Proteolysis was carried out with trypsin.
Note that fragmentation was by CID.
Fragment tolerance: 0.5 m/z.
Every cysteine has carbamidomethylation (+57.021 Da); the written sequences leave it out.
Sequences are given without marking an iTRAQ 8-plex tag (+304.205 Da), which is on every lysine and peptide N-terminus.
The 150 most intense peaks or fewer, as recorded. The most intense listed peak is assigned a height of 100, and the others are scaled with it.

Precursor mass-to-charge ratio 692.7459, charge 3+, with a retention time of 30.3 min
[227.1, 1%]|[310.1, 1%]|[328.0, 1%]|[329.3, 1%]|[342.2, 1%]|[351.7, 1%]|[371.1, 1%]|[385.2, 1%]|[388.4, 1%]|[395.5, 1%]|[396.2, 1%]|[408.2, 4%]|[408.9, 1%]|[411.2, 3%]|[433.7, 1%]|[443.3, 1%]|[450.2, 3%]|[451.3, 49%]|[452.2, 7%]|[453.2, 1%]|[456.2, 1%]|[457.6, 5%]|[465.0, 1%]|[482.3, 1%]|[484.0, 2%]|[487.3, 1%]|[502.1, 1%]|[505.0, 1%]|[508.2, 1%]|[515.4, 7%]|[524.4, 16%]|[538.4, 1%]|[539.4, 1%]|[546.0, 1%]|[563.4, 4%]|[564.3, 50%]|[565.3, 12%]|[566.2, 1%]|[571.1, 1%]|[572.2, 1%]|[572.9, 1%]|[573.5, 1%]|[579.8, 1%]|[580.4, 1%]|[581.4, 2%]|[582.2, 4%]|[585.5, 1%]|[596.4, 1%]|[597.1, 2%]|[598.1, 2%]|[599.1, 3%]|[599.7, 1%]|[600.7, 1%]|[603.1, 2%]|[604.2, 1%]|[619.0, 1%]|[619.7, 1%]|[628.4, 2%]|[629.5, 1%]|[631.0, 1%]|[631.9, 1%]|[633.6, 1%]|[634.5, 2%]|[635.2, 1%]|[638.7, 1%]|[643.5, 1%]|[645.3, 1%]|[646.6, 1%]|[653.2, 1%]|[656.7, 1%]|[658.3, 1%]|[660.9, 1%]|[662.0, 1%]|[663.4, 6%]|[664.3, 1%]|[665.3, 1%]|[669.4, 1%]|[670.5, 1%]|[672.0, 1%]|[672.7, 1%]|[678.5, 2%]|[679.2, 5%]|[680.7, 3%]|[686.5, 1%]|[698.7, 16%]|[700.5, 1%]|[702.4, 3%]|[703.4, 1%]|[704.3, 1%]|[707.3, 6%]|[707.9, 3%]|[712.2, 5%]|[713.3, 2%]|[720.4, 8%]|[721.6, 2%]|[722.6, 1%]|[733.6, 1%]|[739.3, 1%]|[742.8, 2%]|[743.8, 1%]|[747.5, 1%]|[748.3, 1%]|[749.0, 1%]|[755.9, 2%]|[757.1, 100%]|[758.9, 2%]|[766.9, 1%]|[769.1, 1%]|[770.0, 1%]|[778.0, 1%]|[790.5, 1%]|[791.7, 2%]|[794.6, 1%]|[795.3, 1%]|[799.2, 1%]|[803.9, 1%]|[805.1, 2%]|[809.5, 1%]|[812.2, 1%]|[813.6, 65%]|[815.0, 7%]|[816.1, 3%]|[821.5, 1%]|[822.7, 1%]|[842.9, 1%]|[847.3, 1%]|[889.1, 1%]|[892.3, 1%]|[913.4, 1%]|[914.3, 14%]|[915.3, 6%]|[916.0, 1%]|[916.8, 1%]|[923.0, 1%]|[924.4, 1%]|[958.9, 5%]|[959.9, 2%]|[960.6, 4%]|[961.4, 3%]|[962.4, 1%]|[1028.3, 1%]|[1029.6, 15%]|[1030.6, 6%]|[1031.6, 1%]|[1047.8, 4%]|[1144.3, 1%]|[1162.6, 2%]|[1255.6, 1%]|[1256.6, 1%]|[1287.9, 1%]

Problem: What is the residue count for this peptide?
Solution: The peptide has 14 residues.

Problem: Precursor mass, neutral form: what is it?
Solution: 2075.216 Da, found by subtracting 1.00728 from the m/z and multiplying the difference by 3.

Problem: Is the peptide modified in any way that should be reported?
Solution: Modifications to report: none.

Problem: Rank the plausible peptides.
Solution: PSNVLVDPETGVLK
Certainty: 0.99

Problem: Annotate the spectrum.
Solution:
757.1	b12++
813.6	b13++
564.3	y2+
451.3	y1+
698.7	b11-H2O++ or b11-NH3++
524.4	y7++
1029.6	b7+
914.3	b6+
565.3	y2+ isotope
720.4	y4+
452.2	y1+ isotope
1030.6	b7+ isotope
663.4	y3+
707.3	b11++
915.3	b6+ isotope
702.4	b4+
411.2	y5++
1162.6	y8+
721.6	y4+ isotope
628.4	b9++
664.3	y3+ isotope
703.4	b4+ isotope

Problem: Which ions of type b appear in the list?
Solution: b4, b6, b7, b9, b11, b12 and b13.